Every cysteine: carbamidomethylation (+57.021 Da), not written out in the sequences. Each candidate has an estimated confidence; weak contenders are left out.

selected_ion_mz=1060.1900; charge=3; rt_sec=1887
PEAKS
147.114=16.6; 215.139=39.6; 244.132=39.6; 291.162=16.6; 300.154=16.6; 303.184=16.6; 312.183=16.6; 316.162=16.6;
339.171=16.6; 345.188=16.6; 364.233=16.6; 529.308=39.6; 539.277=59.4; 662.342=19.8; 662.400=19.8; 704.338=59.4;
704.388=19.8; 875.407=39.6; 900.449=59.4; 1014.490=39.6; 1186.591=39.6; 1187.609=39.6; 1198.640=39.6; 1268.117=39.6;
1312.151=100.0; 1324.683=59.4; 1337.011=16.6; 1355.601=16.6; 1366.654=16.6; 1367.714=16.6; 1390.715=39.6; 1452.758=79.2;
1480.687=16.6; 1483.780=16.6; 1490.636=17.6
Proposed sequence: ELASGVSYPVGFSTTTEEPVLNPVMFNHR
Reliability: 90%
Error: +1.3 ppm | Share of listed intensity explained: 40% | Observed mass: 3177.548 Da
Annotated peaks:
mz,ion
215.139,a_2+
312.183,y_2+
539.277,b_6-H2O+
662.342,y_11++
704.338,y_5+
900.449,y_7+
1014.490,y_8+
1186.591,y_21++
1268.117,y_22++
1452.758,y_12+

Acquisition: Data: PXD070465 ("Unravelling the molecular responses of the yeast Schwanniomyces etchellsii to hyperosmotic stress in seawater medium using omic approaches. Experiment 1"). The sample: organism: Schwanniomyces etchellsii; strain: CECT 11406; material: yeast cells. The proteins were cleaved with trypsin. The data come from TripleTOF 6600+.